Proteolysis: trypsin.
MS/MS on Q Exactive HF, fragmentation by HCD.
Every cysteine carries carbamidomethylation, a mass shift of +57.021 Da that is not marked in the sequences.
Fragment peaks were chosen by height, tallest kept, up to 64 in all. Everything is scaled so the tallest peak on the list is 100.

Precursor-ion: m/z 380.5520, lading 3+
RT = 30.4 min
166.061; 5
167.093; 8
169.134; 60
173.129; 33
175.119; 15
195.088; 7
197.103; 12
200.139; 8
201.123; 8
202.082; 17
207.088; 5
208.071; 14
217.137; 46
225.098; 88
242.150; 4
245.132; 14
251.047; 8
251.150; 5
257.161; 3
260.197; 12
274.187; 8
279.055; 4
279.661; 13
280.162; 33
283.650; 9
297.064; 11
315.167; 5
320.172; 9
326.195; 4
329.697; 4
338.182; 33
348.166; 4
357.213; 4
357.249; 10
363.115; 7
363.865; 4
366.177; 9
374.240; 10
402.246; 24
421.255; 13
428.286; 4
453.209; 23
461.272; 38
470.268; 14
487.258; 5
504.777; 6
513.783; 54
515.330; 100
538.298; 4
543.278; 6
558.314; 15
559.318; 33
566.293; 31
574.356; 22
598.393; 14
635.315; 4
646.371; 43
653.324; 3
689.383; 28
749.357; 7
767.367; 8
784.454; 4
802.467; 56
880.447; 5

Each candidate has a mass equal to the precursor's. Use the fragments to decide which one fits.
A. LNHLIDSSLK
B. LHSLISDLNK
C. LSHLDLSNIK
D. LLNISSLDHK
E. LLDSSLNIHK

The answer is C, LSHLDLSNIK. b and y ions matched in the spectrum: 3 for A, 7 for B, 13 for C, 1 for D and 1 for E.

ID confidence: 0.99
Peak assignments: 173.129 (a2), 201.123 (b2), 260.197 (y2), 283.650 (b5++), 315.167 (int LSN), 320.172 (b3-H2O), 338.182 (b3), 357.213 (y3-NH3), 366.177 (int HLD), 374.240 (y3), 453.209 (int SHLD), 461.272 (y4), 470.268 (y8++), 504.777 (y9-H2O++), 513.783 (y9++), 538.298 (a5), 566.293 (b5), 574.356 (y5), 689.383 (y6), 784.454 (y7-H2O), 802.467 (y7), 880.447 (b8)